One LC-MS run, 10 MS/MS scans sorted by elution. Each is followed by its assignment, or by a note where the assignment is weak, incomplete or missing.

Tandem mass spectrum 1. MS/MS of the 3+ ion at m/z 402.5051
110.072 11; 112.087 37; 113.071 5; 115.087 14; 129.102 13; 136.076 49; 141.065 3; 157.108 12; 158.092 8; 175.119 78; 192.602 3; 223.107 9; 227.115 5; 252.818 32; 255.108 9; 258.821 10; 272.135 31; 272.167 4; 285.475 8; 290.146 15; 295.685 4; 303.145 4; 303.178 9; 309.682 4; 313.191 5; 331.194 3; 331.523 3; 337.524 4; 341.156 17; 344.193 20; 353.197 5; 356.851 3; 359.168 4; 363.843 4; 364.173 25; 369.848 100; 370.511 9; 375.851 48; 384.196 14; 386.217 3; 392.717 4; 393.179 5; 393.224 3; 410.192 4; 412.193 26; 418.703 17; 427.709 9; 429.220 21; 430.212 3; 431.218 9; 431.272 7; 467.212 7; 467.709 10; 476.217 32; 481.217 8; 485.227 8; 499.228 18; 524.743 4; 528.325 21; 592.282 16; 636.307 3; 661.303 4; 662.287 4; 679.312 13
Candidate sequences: {"RDS[+79.9663]ASYRDR": "80%", "RDSAS[+79.9663]YRDR": "5%"}
Localization is not certain.
From protein: Probable ATP-dependent RNA helicase DDX17 (DDX17, Q92841)
Peaks accounted for (best match):
112.087	immonium R-NH3
136.076	immonium Y
157.108	y1-H2O
158.092	y1-NH3
175.119	y1
255.108	b2-NH3
272.135	b2
290.146	y2
341.156	b3-H3PO4
369.848	p-H3PO4³⁺
384.196	y6²⁺
412.193	b4-H3PO4
418.703	y7-H3PO4²⁺
429.220	y3-NH3
467.212	b8-H3PO4²⁺
476.217	y8-H3PO4²⁺
499.228	b5-H3PO4
592.282	y4-NH3
662.287	b6-H3PO4
679.312	y5-NH3

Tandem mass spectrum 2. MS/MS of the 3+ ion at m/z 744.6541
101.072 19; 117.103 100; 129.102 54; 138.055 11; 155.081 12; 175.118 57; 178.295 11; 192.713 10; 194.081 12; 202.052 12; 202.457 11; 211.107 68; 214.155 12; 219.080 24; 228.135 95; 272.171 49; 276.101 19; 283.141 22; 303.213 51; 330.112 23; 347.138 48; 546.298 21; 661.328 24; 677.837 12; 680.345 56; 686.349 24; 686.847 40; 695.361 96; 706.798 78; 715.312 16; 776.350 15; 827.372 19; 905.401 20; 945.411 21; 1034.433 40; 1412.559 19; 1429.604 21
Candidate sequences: {"VQAM[+15.9949]QIS[+79.9663]SEKEEDDNEKR": "55%", "VQAM[+15.9949]QISS[+79.9663]EKEEDDNEKR": "35%"}
Localization is not certain.
From protein: Protein CDV3 homolog (CDV3, Q9UKY7)
Peaks accounted for (best match):
101.072	immonium Q
175.118	y1
211.107	b2-NH3
228.135	b2
303.213	y2
347.138	int. QAM[+15.9949]
546.298	y4
661.328	y5
776.350	y6
905.401	y7
1034.433	y8

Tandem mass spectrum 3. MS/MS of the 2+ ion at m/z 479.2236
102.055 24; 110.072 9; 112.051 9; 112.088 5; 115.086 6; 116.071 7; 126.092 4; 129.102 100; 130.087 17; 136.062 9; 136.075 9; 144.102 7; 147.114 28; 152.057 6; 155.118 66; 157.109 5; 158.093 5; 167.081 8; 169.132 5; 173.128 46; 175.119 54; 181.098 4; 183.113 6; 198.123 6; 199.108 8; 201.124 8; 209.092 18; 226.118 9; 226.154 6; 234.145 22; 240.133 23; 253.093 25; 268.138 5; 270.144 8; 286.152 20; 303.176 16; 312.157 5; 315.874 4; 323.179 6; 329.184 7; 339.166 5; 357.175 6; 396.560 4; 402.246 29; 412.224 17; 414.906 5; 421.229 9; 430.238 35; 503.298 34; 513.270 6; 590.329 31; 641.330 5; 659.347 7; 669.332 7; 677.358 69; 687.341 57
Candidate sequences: {"S[+79.9663]ISSTVQR": "98%"}
PTMs: phosphorylation on S1
Theoretical neutral mass: 956.4328 Da
Matched intensity: 38%
From protein: Inactive rhomboid protein 2 (RHBDF2, Q6PJF5)
Peaks accounted for:
112.088	immonium R-NH3
157.109	y1-H2O
158.093	y1-NH3
175.119	y1
183.113	b2-H3PO4
253.093	a2
270.144	b3-H3PO4
286.152	y2-NH3
303.176	y2
329.184	int. TVQ
357.175	b4-H3PO4
402.246	y3
430.238	p-H3PO4²⁺
503.298	y4
590.329	y5
659.347	y6-H2O
677.358	y6

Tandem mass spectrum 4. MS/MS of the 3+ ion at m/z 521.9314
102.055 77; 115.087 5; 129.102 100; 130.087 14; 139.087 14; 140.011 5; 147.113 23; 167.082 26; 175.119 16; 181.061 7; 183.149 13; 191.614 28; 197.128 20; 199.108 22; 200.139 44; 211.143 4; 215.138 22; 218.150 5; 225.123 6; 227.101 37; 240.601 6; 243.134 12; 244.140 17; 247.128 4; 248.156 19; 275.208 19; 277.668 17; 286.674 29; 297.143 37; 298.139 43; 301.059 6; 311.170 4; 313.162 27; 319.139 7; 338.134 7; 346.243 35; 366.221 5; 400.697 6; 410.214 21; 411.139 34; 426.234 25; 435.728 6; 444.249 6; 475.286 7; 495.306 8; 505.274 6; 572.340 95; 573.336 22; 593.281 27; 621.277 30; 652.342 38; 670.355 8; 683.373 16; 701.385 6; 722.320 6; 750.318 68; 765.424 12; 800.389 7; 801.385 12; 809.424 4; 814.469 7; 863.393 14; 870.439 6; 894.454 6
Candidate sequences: {"SRS[+79.9663]PLELEPEAKK": "98%"}
PTMs: phosphorylation on S3
Theoretical neutral mass: 1562.7705 Da
Matched intensity: 75%
From protein: DNA damage-binding protein 2 (DDB2, Q92466)
Peaks accounted for:
102.055	immonium E
129.102	y1-H2O
130.087	y1-NH3
147.113	y1
183.149	int. PL-CO
199.108	int. EP-CO
200.139	int. AK
211.143	int. PL
215.138	int. LE-CO
225.123	int. LE-H2O
227.101	int. EP
243.134	int. LE
244.140	b2
275.208	y2
277.668	y5-H2O²⁺
286.674	y5²⁺
298.139	int. PEA
313.162	b3-H3PO4
346.243	y3
410.214	b4-H3PO4
411.139	b3
426.234	int. PEAK
475.286	y4
572.340	y5
593.281	a5
621.277	b5
652.342	b6-H3PO4
683.373	y6-H2O
701.385	y6
722.320	a6
750.318	b6
765.424	b7-H3PO4
814.469	y7
863.393	b7

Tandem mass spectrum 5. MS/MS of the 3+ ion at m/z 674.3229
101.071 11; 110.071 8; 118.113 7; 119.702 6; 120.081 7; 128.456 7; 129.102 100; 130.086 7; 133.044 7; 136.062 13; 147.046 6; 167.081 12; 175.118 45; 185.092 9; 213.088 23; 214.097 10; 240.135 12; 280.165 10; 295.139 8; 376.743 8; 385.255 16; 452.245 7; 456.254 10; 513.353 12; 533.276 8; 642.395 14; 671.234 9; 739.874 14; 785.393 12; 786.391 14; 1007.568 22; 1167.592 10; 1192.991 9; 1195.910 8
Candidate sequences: {"KSTQPDVC[+57.0215]AS[+79.9663]PQEKPLR": "90%"}
PTMs: carbamidomethylation on C8 and phosphorylation on S10
Theoretical neutral mass: 2019.9449 Da
Matched intensity: 31%
From protein: GON-4-like protein (GON4L, Q3T8J9)
Peaks accounted for:
101.071	immonium Q
133.044	immonium C(cam)
175.118	y1
385.255	y3
513.353	y4
642.395	y5
739.874	y13-H3PO4²⁺
1007.568	y9-H3PO4
1167.592	y10-H3PO4

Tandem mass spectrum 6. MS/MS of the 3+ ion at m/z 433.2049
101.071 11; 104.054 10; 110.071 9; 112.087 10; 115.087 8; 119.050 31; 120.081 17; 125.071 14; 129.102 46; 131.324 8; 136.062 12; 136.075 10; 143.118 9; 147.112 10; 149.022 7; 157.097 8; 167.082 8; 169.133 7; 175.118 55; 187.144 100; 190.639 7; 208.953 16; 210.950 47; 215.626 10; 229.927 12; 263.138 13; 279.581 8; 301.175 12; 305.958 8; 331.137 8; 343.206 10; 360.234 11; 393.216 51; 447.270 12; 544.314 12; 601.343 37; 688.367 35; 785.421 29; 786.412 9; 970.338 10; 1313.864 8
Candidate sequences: {"T[+79.9663]LSMPSGPSGKR": "55%", "TLS[+79.9663]MPSGPSGKR": "45%"}
Localization is not certain.
From protein: Guanine nucleotide exchange factor subunit RIC1 (RIC1, Q4ADV7)
Peaks accounted for (best match):
104.054	immonium M
112.087	immonium R-NH3
175.118	y1
215.626	y4-NH3²⁺
301.175	y6²⁺
343.206	y3-NH3
360.234	y3
393.216	y8²⁺
447.270	y4
544.314	y5
601.343	y6
688.367	y7
785.421	y8

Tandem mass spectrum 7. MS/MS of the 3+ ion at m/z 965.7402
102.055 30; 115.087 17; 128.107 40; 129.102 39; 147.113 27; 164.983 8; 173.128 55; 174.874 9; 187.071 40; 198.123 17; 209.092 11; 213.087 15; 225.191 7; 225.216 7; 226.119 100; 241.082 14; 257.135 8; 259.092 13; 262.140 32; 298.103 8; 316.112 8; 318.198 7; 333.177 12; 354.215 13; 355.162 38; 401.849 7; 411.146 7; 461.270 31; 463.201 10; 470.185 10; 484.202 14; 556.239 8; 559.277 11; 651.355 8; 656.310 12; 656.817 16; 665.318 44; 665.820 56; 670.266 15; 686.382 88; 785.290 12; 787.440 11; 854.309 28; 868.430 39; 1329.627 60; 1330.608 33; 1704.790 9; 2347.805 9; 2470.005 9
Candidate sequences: {"VT[+79.9663]PQEEADSDVGEEPDSENTPQKADK": "65%", "VTPQEEADS[+79.9663]DVGEEPDSENTPQKADK": "25%"}
Localization is not certain.
From protein: FYVE, RhoGEF and PH domain-containing protein 3 (FGD3, Q5JSP0)
Peaks accounted for (best match):
102.055	immonium E
129.102	y1-H2O
147.113	y1
262.140	y2
298.103	int. EAD-H2O
316.112	int. EAD
333.177	y3
354.215	int. PQK
355.162	int. PQE
461.270	y4
484.202	int. PQEE
559.277	y10²⁺
656.310	y12-H2O²⁺
656.817	y12-H2O²⁺ 13C
665.318	y12²⁺
665.820	y12²⁺ 13C
670.266	int. PQEEAD
686.382	y6
1329.627	y12

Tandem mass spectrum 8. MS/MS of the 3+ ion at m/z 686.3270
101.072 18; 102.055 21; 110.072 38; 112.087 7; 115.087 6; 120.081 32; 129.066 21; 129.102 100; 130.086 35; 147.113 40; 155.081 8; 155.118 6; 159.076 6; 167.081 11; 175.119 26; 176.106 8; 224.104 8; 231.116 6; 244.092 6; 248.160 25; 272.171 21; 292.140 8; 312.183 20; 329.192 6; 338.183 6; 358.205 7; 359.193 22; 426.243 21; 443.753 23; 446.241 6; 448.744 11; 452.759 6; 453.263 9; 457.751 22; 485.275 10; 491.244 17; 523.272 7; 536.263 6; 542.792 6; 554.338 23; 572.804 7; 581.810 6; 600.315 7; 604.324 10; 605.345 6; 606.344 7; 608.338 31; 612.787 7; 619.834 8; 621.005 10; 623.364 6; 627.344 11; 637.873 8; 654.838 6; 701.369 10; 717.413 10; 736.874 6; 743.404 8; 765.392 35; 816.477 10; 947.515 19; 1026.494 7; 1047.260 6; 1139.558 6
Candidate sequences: {"RISS[+79.9663]KS[+79.9663]PGHMVILDQTK": "60%", "RIS[+79.9663]SKS[+79.9663]PGHMVILDQTK": "35%"}
Localization is not certain.
From protein: SAFB-like transcription modulator (SLTM, Q9NWH9)
Peaks accounted for (best match):
101.072	immonium Q
110.072	immonium H
112.087	immonium R-NH3
129.102	y1-H2O
130.086	y1-NH3
147.113	y1
248.160	y2
292.140	int. PGH
358.205	y3-H2O
359.193	y3-NH3
426.243	b4-H3PO4
491.244	y4
542.792	y9²⁺
554.338	b5-H3PO4
604.324	y5
619.834	y11²⁺
717.413	y6
816.477	y7
947.515	y8

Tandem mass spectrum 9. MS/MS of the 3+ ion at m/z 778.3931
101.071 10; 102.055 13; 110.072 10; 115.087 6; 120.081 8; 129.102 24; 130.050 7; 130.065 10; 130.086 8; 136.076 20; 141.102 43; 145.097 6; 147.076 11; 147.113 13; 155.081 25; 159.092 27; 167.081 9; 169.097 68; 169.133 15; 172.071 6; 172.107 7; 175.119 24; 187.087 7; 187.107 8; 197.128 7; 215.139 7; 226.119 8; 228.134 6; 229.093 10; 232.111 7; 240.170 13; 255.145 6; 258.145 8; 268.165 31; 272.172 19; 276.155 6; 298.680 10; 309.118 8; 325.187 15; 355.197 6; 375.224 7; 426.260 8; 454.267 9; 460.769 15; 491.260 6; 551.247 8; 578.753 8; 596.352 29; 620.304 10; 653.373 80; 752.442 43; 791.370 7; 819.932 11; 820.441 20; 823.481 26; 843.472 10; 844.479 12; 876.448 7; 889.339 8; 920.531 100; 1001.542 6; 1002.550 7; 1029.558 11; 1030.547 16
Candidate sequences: {"VSPGLPS[+79.9663]PNLENGAPAVGPVQPR": "85%", "other": "15%"}
PTMs: phosphorylation on S7
Theoretical neutral mass: 2332.1577 Da
Matched intensity: 57%
From protein: LIM domain-containing protein 1 (LIMD1, Q9UGP4)
Peaks accounted for:
101.071	immonium Q
102.055	immonium E
155.081	int. PG
169.097	b2-H2O
169.133	int. PV-CO
172.071	int. NG
175.119	y1
187.107	b2
197.128	int. PV
226.119	int. QP
228.134	int. NL
255.145	y2-NH3
268.165	int. PGL
272.172	y2
298.680	y5²⁺
325.187	int. PNL
355.197	int. SPGL
454.267	b5
460.769	y9²⁺
596.352	y5
653.373	y6
752.442	y7
823.481	y8
920.531	y9

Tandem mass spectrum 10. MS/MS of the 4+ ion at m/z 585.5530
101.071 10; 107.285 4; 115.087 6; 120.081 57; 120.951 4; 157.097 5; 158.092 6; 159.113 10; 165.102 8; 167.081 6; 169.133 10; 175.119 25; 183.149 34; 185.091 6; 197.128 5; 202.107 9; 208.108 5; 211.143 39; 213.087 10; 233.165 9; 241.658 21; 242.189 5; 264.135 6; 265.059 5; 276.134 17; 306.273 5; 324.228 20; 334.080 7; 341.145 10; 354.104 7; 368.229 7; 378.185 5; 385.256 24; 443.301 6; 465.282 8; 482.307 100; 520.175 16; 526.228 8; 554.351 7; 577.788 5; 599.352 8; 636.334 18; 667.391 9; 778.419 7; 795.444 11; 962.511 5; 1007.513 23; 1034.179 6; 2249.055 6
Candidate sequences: {"SVS[+79.9663]PSPVPLLFQPDQNAPPIR": "50%", "S[+79.9663]VSPSPVPLLFQPDQNAPPIR": "35%", "SVSPS[+79.9663]PVPLLFQPDQNAPPIR": "5%"}
Localization is not certain.
Peaks accounted for (best match):
101.071	immonium Q
120.081	immonium F
157.097	int. PS-CO
158.092	y1-NH3
159.113	a2
167.081	int. PS-H2O
169.133	int. PV-CO
175.119	y1
183.149	int. PL-CO
185.091	int. PS
197.128	int. PV
211.143	int. PL
213.087	int. PD
241.658	y4²⁺
265.059	int. S[+79.9663]P
276.134	int. FQ
324.228	int. PLL
341.145	int. QPD
354.104	b3
368.229	y3-NH3
385.256	y3
465.282	y4-NH3
482.307	y4
520.175	b5-H2O
526.228	int. PDQNA
599.352	int. PLLFQ
636.334	b7-H3PO4
667.391	y6
778.419	y7-NH3
795.444	y7
1007.513	y9

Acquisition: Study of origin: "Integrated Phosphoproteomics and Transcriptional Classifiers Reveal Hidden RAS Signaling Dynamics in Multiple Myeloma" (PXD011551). This one is from Homo sapiens. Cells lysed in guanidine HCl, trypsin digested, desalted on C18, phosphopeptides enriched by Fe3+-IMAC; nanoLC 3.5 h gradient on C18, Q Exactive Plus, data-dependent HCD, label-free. Sample details: health: multiple myeloma; strain: MM.1S; extract: phosphopeptide enrichment (Fe3+-IMAC). The peptides come from proteins digested with trypsin. Instrument: Q Exactive Plus; fragmentation: HCD.